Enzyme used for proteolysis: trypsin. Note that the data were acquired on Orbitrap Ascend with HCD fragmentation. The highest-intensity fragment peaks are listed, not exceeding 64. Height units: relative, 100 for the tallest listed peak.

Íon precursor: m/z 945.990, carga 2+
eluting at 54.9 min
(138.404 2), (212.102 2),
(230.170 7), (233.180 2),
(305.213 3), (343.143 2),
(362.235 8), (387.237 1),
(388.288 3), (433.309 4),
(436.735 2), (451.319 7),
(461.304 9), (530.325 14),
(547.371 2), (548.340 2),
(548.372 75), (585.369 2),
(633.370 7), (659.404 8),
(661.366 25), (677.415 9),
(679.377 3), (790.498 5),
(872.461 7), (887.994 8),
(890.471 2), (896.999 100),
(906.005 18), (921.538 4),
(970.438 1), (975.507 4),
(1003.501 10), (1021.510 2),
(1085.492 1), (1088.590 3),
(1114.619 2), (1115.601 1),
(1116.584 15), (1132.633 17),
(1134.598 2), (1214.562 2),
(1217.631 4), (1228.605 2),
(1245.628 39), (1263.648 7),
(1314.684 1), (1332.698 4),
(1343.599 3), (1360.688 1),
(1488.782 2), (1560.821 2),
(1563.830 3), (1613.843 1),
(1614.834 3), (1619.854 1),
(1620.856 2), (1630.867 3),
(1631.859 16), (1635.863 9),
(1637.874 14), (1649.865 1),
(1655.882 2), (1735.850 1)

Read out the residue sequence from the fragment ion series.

Neutral mass 1889.965 Da (precursor m/z 945.990, 2+).

y series, C-terminal residue first, counted from water plus a proton (19.018):
y1 451.319: +432.301 = K(+304.21)
y2 548.372: +97.053 = P
y3 677.415: +129.043 = E
y4 790.498: +113.083 = L/I
y5 921.538: +131.040 = M
y7 1132.633: +211.095 = tentatively N + P, order unknown
Going from the last y ion to the whole peptide (MH+): 758.34 = an unassigned stretch

In the b series, reading runs from the N-terminus and begins at a proton (1.007):
b1 362.235: +361.228 = G with the terminal +304.21
b2 461.304: +99.069 = V
b(n) 970.438: +509.134 = an unassigned stretch
b(n) 1214.562: +244.124 = tentatively F + P, or L/I + M, order unknown
b(n) 1343.599: +129.037 = E
From the last b ion to the whole peptide (MH+, less water): 529.36 = tentatively K(+304.21) + P, order unknown

Between the cleavages of b 461.304 and y 1132.633, by the precursor mass: 298.04 = an unassigned stretch

The steps fix (tmtpro)-GV<298.04><211.095>MLEPK(tmtpro), where a mass stands for residues that they leave open. Any L could be I.

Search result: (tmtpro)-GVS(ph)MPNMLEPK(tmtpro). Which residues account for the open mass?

Gap 298.04 -> S(ph)M (298.039)
Gap 211.095 -> PN (211.096)
Whole peptide: calculated 1889.964 Da, measured 1889.965.

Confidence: 99%
Fragment annotation: 896.999: prec-H3PO4^2 | 548.372: y2 | 1245.628: b9-H3PO4 | 661.366: b4-H3PO4 | 1132.633: y7 | 1116.584: b8-H3PO4 | 530.325: b3-H3PO4 | 1003.501: b7-H3PO4 | 677.415: y3 | 461.304: b2 | 659.404: y3-H2O | 362.235: b1 | 872.461: b6-H3PO4 | 451.319: y1 | 790.498: y4 | 1332.698: y9-H3PO4 | 433.309: a2 | 921.538: y5 | 305.213: tag ion | 1343.599: b9 | 212.102: internal PN | 1114.619: y7-H2O | 343.143: internal MPN | 1214.562: b8 | 1115.601: y7-NH3 | 970.438: b6